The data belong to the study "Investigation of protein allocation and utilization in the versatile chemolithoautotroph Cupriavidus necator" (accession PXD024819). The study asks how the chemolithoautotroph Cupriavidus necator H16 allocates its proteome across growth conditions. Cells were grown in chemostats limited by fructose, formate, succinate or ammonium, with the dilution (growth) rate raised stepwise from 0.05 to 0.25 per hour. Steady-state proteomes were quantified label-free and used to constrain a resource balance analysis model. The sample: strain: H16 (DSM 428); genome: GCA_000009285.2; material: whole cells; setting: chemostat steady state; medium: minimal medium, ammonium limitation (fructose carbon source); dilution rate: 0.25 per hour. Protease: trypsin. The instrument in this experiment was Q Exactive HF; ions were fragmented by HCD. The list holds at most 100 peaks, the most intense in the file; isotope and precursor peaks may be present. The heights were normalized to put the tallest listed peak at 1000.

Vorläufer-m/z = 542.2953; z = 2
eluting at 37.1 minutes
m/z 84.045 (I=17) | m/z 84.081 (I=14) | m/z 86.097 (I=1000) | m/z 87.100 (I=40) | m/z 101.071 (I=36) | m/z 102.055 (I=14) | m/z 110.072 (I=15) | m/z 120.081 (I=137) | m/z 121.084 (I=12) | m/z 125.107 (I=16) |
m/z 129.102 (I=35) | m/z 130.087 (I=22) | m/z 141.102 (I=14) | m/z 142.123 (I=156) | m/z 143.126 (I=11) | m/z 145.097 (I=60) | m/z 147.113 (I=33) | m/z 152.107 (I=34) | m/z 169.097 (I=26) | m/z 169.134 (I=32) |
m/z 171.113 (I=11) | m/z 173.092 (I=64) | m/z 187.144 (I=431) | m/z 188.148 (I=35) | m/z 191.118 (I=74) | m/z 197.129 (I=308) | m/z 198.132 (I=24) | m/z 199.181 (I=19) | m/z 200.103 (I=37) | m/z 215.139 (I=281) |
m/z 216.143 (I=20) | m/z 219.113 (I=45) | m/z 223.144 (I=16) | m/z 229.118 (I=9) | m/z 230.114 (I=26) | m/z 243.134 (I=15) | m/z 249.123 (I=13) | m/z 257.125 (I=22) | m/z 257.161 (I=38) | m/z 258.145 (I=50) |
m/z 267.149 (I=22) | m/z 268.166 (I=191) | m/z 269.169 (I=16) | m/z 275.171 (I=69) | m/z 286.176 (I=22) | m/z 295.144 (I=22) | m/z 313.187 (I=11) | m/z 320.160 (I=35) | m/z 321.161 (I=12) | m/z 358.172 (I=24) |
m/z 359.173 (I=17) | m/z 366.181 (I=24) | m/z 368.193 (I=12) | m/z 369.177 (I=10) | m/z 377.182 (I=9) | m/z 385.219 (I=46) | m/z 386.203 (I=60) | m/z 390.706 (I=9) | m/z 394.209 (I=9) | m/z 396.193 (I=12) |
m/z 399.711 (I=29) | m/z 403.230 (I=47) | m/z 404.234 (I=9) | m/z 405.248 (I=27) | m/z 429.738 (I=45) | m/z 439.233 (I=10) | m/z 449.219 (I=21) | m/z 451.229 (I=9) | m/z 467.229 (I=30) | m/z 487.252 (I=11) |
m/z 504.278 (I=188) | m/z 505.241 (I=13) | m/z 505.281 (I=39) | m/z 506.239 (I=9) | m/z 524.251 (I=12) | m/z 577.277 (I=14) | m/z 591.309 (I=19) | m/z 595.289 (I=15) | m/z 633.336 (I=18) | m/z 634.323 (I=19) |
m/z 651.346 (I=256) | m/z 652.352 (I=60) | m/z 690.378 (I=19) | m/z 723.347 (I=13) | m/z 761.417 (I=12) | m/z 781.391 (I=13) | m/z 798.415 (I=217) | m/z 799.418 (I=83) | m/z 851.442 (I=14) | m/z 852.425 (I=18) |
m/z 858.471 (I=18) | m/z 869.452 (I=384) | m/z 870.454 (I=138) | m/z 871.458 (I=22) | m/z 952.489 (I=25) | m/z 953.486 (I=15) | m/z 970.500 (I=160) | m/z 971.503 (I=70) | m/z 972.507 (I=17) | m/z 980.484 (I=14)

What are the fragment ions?
y1+ (147.113) | y2+ (275.171) | y3+ (403.230) | y4+ (504.278) | y5+ (651.346) | y6+ (798.415) | y6++ (399.711) | y7+ (869.452) | y8+ (970.500) | b2+ (215.139) | b3+ (286.176) | y1-H2O+ (129.102) | y1-NH3+ (130.087) | y2-H2O+ (257.161) | y2-NH3+ (258.145) | y3-H2O+ (385.219) | y3-NH3+ (386.203) | y4-NH3+ (487.252) | y5-H2O+ (633.336) | y5-NH3+ (634.323) | y6-NH3+ (781.391) | y6-H2O++ (390.706) | y7-H2O+ (851.442) | y7-NH3+ (852.425) | y8-H2O+ (952.489) | b2-H2O+ (197.129) | b3-H2O+ (268.166) | a2+ (187.144) | int. TA-CO (145.097) | int. TA (173.092) | int. AF-CO (191.118) | int. AF (219.113) | int. TQ (230.114) | int. FT (249.123) | int. QQ (257.125) | int. FF-CO (267.149) | int. FF (295.144) | int. TAF (320.160) | int. TQQ (358.172) | int. FTQ-H2O (359.173) | int. AFF (366.181) | int. FTQ (377.182) | int. FFT (396.193) | int. TAFF (467.229) | int. FTQQ (505.241) | int. FFTQ (524.251) | imm(Q-NH3) (84.045) | imm(K-NH3) (84.081) | imm(L/I) (86.097) | imm(Q) (101.071) | imm(F) (120.081) | imm(L/I) 13C (87.100) | imm(F) 13C (121.084) | a2+ 13C (188.148) | b2-H2O+ 13C (198.132) | b2+ 13C (216.143) | b3-H2O+ 13C (269.169) | int. TAF 13C (321.161) | y3+ 13C (404.234) | y4+ 13C (505.281) | y5+ 13C (652.352) | y6+ 13C (799.418) | y7+ 13C (870.454) | y7+ 13C2 (871.458) | y8-H2O+ 13C (953.486) | y8+ 13C (971.503) | y8+ 13C2 (972.507)

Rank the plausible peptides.
ITAFFTQQK
Confidence: firm

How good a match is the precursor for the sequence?
Expected m/z 542.2953; deviation 0.0 ppm.

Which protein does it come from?
Type VI secretion system tube protein Hcp (H16_B2432, Q0JYG0), residues 132 to 140.

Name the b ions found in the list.
b2 and b3.

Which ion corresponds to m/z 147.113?
The peak at m/z 147.113 is y1+: the last residue (K), charge 1+.